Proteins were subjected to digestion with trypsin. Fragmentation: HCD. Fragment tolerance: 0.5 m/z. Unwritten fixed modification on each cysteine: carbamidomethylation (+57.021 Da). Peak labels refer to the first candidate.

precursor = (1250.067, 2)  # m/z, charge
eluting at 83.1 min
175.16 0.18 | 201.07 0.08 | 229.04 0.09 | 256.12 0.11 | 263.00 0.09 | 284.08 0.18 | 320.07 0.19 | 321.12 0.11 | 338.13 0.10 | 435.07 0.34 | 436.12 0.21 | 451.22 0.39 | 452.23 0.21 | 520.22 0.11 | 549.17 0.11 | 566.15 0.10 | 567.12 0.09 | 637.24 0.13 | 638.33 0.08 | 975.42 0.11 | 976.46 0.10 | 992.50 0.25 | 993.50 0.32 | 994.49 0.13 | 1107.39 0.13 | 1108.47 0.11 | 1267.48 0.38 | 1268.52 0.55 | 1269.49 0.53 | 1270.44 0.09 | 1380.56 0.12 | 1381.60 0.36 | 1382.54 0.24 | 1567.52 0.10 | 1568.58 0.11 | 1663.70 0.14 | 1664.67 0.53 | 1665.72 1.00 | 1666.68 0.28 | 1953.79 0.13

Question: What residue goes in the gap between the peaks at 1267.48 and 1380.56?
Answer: The residue matching the gap of 113.08 is leucine or isoleucine (L/I), residue mass 113.08.

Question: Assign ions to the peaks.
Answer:
175.16	y1 +R
338.13	y2 +Y
451.22	y3 +L
566.15	y4 +D
637.24	y5 +A
992.50	y8 +QNL
1107.39	y9 +D
1267.48	y10 +C
1380.56	y11 +I
1663.70	y13 +PW
320.07	b3 +DGF
435.07	b4 +D
549.17	y4-17
975.42	y8-17
520.22	a5
1108.47	y9 13C

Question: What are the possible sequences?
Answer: DGFDISSNPWICDQNLADLYR 0.99

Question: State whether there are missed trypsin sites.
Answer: None were missed.

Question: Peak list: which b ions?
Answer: b3 and b4.